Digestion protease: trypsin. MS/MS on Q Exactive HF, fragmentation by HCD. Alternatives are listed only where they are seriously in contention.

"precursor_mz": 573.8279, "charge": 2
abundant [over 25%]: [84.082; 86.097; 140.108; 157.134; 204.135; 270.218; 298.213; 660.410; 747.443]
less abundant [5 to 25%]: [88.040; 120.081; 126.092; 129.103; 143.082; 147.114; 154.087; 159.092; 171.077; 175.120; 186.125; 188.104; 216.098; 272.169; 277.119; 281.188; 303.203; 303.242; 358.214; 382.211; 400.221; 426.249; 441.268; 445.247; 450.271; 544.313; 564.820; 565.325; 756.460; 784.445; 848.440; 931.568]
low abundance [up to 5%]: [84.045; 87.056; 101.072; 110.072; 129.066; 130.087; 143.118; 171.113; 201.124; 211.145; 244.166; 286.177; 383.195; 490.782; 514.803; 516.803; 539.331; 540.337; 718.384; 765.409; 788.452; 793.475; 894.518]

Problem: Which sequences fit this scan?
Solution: NTK[+56.0262]SPLFVGK (confidence 90%)

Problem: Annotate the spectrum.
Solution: 84.082 (K-NH3 immonium); 86.097 (L/I immonium); 87.056 (a1); 120.081 (F immonium); 129.103 (y1-H2O); 130.087 (y1-NH3); 147.114 (y1); 186.125 (y2-H2O); 188.104 (a2); 204.135 (y2); 216.098 (b2); 286.177 (y3-NH3); 303.203 (y3); 358.214 (int PLF); 382.211 (b3-H2O); 383.195 (b3-NH3); 400.221 (b3); 445.247 (int SPLF); 450.271 (y4); 564.820 (precursor-H2O²⁺); 565.325 (precursor-H2O²⁺ isotope); 660.410 (y6); 747.443 (y7); 931.568 (y8)

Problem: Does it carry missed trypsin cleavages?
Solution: No, none.

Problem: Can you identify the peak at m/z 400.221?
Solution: The signal at m/z 400.221 is annotated b3: the first 3 residues (NTK), charge 1+.

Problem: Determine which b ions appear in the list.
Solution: b2 and b3.

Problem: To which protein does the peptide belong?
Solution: Alpha-1-antiproteinase (SERPINA1, P34955, Bos taurus), residues 400 to 409.